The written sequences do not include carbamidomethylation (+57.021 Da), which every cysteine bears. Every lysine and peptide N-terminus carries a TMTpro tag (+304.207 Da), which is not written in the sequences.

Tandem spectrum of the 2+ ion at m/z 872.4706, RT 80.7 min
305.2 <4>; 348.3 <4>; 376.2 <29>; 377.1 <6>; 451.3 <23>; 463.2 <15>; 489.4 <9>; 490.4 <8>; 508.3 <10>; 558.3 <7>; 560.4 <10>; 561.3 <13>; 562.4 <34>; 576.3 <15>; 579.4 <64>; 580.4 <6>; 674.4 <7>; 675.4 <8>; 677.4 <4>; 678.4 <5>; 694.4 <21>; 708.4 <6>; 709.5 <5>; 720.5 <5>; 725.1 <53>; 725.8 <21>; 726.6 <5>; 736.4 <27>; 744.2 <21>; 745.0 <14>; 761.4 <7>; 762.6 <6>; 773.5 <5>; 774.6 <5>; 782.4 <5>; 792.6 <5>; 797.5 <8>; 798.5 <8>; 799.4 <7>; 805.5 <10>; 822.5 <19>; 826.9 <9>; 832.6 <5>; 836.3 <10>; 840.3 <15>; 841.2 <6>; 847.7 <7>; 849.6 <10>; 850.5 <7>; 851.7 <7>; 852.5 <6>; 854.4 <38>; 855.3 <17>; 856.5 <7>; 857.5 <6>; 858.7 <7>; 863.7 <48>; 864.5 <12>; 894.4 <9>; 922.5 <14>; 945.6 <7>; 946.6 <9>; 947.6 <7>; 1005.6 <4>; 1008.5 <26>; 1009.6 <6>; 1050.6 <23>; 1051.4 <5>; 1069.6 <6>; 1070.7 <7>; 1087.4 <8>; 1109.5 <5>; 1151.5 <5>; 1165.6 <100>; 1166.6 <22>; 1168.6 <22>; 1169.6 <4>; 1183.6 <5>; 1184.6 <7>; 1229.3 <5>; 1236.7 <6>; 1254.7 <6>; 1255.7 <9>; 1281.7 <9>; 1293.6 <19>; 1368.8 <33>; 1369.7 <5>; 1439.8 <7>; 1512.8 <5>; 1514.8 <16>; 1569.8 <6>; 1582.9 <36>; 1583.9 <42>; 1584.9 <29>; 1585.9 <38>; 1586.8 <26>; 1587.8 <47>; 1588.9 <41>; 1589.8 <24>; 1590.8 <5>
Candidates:
1) ASLCWQDQK (prob. 99%)
Modifications: only the fixed ones
Elemental formula: C64[13C]14H124N16[15N]4O22S
Matched intensity: 44%
Bond coverage: 8 of 8
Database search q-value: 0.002
Taxon: Rattus norvegicus
Observed mass: 1742.927 Da
What each peak is: 348.3 [a1], 376.2 [b1], 377.1 [b1 isotope], 451.3 [y1], 463.2 [b2], 558.3 [b3-H2O], 561.3 [y2-H2O], 562.4 [y2-NH3], 576.3 [b3], 579.4 [y2], 580.4 [y2 isotope], 677.4 [y3-NH3], 694.4 [y3], 708.4 [a4], 736.4 [b4], 805.5 [y4-NH3], 822.5 [y4], 863.7 [prec-H2O 2+], 922.5 [b5], 1008.5 [y5], 1009.6 [y5 isotope], 1050.6 [b6], 1051.4 [b6 isotope], 1151.5 [y6-NH3], 1165.6 [b7], 1166.6 [b7 isotope], 1168.6 [y6], 1169.6 [y6 isotope], 1281.7 [y7], 1293.6 [b8], 1368.8 [y8], 1369.7 [y8 isotope]

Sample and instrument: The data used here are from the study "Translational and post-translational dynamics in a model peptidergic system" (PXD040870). The sample comes from Rattus norvegicus. Experimental condition: strain: Sprague Dawley; material: supraoptic nucleus (neuronal cell bodies); group: treatments mixed within TMT plex: control and 48 h water deprivation; fraction: 13. Enzyme used for proteolysis: trypsin. Instrument: Orbitrap Fusion Lumos, CID. Fragment masses are of low resolution, good to about 0.5 m/z.